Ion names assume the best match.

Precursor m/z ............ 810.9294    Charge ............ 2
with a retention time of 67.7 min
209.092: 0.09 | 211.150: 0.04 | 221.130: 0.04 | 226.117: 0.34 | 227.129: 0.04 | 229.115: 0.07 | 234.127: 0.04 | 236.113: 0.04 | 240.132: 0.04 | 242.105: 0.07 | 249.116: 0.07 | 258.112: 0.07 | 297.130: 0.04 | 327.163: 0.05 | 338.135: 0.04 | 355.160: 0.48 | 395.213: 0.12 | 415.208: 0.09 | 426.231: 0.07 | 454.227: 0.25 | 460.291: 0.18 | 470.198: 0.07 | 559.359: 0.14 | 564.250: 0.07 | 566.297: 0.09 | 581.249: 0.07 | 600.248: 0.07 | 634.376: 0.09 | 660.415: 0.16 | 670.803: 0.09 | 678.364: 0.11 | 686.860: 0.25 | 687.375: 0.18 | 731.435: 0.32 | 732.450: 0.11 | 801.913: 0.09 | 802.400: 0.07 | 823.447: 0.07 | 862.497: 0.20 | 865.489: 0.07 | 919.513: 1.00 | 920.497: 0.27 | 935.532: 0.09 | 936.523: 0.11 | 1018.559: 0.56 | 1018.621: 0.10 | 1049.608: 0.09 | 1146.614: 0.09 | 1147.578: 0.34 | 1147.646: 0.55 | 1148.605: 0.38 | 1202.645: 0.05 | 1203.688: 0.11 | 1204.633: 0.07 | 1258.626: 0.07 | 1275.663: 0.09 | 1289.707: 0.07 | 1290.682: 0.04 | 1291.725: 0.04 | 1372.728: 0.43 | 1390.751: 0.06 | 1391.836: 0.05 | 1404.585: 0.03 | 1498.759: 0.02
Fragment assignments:
a2 221.130
internal-PQE 355.160
y4 460.291
y5 559.359
y6 660.415
y13-17^2 678.364
y13^2 686.860
y7 731.435
prec-18^2 801.913
prec-17^2 802.400
y8 862.497
y9 919.513
y10 1018.559
y12-17 1258.626
y12 1275.663
y13 1372.728
Peptide candidates:
* FTPQEVGMATVTALR: 99%
Mods: none
Calculated monoisotopic mass: 1619.8341 Da
Explained intensity: 45%
Precursor neutral mass: 1619.844 Da

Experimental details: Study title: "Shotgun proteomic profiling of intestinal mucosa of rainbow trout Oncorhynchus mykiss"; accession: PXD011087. The sample was taken from Oncorhynchus mykiss. Recorded for this sample: material: posterior intestinal mucosa; treatment: mock exposure (sterile tryptic soya broth); time: 3 days post exposure; extract: FASP tryptic digest. The protease here was trypsin. MS/MS acquired on TripleTOF 5600.